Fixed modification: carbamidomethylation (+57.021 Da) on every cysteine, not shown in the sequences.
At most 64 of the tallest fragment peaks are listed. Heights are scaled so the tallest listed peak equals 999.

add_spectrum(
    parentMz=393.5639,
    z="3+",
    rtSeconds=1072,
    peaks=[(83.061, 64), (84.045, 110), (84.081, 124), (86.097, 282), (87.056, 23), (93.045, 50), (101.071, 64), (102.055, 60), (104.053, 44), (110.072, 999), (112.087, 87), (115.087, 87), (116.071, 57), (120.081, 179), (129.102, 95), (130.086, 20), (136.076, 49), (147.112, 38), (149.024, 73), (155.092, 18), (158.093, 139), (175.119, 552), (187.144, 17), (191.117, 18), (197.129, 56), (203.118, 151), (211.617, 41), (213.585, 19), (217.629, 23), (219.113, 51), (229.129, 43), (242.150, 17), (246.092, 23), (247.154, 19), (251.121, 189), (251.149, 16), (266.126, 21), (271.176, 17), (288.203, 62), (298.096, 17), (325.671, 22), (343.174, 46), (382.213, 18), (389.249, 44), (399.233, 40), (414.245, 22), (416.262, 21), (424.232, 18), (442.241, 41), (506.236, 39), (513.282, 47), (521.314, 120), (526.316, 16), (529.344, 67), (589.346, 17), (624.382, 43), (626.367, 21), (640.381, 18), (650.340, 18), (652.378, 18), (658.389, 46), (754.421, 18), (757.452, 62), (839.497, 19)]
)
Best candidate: HQRVELQIR - near certain, 99%
Chemical formula: C50H87N19O14
Calculated mass: 1177.6680 Da
Share of listed intensity explained: 60%
Backbone bonds with an ion: 8 of 8
Stretches of unproven order: none
Assigned peaks: 84.045 [imm(E-H2O)], 86.097 [imm(L/I)], 101.071 [imm(Q)], 102.055 [imm(E)], 110.072 [imm(H)], 112.087 [imm(R-NH3)], 158.093 [y1-NH3], 175.119 [y1], 211.617 [b3^2+], 242.150 [int. LQ], 266.126 [b2], 271.176 [y2-NH3], 288.203 [y2], 325.671 [b5^2+], 382.213 [b6^2+], 399.233 [y3-NH3], 416.262 [y3], 513.282 [int. QRVE], 521.314 [y8^2+], 529.344 [y4], 640.381 [y5-H2O], 650.340 [b5], 658.389 [y5], 757.452 [y6]
Likely co-fragmented peptide: EGRVPLHTLR, charge 3, m/z 393.23; its peaks: 343.174 [b3], 389.249 [y3], 442.241 [b4], 652.378 [b6]

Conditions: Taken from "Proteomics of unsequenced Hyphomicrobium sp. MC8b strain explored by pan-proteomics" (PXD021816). The sample comes from Hyphomicrobium sp. MC8b. Experimental condition: strain: MC8b; material: cells; medium: mineral minimal medium; time: exponential phase; genome: PRJEB40967. Peptides were generated by digestion with trypsin. Run on Q Exactive HF.